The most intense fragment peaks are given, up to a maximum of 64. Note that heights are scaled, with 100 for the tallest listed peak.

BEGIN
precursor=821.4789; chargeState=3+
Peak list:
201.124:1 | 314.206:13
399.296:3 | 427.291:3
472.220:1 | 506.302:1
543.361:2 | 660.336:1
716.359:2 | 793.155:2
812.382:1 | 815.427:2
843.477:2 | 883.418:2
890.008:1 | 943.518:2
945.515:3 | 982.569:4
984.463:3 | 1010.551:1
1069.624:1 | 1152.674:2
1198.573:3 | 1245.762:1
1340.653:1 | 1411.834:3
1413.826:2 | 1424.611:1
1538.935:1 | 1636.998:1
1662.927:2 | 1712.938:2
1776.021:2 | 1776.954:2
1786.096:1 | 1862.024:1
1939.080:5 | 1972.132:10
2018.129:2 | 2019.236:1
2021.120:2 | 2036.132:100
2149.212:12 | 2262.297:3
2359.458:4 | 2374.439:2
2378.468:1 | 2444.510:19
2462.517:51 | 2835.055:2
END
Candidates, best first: {"SLLIPYLDNLVKHLHSIM(ox)VLK": "good, 90%"}
PTMs: oxidation on M18
Elemental formula: C115H192N28O29S
Theoretical neutral mass: 2461.4131 Da
Mass error: +0.7 ppm
Intensity explained: 55%
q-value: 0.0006
Protein: Importin-5 (Ipo5, Q8BKC5)
Residues: 476-496
Species: Mus musculus
Order not fixed by the main ion series: S1-L2, D8-L14, H15-I17, M18-K21
What each peak is:
b2: 201.124
b3: 314.206
a4: 399.296
b4: 427.291
y4: 506.302
int(PYLDNL): 716.359
y7: 843.477
y14: 1662.927
y15: 1776.021
y16: 1939.080
y17-CH4SO: 1972.132
y17-H2O: 2018.129
y17: 2036.132
y18: 2149.212
y19: 2262.297

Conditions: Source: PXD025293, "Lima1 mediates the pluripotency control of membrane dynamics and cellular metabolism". Source organism: Mus musculus. The sample: treatment: proximity-dependent biotinylation of Lima1 interactors; extract: anti-biotin antibody enrichment of biotinylated peptides. Digestion was done with trypsin. These spectra were measured on timsTOF Pro. Charge deconvolution was applied to those fragments whose charge was readable.